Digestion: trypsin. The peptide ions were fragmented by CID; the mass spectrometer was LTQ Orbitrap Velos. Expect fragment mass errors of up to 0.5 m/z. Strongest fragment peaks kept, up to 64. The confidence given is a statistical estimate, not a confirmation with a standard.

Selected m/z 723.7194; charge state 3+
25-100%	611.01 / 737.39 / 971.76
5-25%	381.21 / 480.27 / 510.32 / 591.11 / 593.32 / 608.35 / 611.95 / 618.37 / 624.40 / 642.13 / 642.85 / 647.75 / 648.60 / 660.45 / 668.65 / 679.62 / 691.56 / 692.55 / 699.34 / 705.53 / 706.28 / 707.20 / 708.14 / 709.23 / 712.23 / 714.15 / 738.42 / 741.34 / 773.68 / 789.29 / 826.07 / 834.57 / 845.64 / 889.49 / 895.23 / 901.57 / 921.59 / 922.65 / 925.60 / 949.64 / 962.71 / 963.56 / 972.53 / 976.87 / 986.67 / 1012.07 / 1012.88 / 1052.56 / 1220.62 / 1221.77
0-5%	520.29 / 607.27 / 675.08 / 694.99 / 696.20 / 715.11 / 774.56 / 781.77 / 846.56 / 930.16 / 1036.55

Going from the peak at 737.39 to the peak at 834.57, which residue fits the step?
They sit 97.18 apart, and that matches proline (P) (residue mass 97.05).

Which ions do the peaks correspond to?
381.21 y3
480.27 y4
593.32 y5
692.55 y6
921.59 y8
1036.55 y9
1220.62 y11
611.01 y11^2
668.65 y12^2
773.68 y14^2
971.76 y18^2
624.40 b6
737.39 b7
834.57 b8
845.64 b16^2
895.23 b17^2
1012.07 b19^2
962.71 y18-H2O^2
607.27 b6-NH3
738.42 b7 isotope
1221.77 y11 isotope

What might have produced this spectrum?
NIPLDAIPDPSDTQVIVYAK, probability 99%